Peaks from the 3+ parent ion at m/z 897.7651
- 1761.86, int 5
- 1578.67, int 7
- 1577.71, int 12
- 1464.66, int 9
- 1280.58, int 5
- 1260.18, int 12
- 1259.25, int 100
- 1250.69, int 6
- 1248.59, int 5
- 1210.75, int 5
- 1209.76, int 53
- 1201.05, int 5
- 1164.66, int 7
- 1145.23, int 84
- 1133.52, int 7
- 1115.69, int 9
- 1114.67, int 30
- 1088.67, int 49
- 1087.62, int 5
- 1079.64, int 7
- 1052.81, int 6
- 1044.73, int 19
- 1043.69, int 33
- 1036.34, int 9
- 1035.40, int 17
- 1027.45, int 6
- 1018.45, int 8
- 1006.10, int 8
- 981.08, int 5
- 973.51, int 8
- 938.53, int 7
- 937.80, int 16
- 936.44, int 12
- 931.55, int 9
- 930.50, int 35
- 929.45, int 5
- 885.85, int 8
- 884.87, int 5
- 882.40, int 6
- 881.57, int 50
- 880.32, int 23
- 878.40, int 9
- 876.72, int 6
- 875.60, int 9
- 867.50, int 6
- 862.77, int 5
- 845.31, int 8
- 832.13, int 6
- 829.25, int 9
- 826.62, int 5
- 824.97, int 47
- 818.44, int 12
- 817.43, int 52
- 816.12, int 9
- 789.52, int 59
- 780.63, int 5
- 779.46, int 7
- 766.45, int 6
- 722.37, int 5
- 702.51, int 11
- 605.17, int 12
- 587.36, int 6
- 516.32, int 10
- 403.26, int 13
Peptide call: VDENM(ox)PYAVEDANIAILDDALEVR
How sure: almost certain
Chemical formula: C115H183N29O43S
Calculated monoisotopic mass: 2690.2745 Da
Precursor mass error: -0.4 ppm
Explained intensity: 80%
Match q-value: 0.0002
From protein: Thermosome subunit 1 (cct1, O30561)
Taxon: Haloferax volcanii
Identified fragments: y3 (403.26); y4 (516.32); y5 (587.36); b5 (605.17); y6 (702.51); b14^2 (789.52); b15-H2O^2 (816.12); y7 (817.43); y7 iso1 (818.44); b15^2 (824.97); y15^2 (829.25); y16^2 (878.40); b16^2 (881.57); y8 (930.50); y8 iso1 (931.55); b8 (936.44); b17^2 (937.80); b9-NH3 (1018.45); b9 (1035.40); b9 iso1 (1036.34); y9 (1043.69); y9 iso1 (1044.73); b20-H2O^2 (1079.64); b20^2 (1088.67); y10 (1114.67); y10 iso1 (1115.69); b21^2 (1145.23); b10 (1164.66); b22^2 (1209.76); b23^2 (1259.25); b13 (1464.66); b14 (1577.71); b14 iso1 (1578.67); b16 (1761.86)

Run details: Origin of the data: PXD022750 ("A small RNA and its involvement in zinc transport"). Origin (species): Haloferax volcanii. The digesting enzyme was trypsin. Run on LTQ Orbitrap Velos, fragmented with CID. Expect fragment mass errors of up to 0.5 m/z.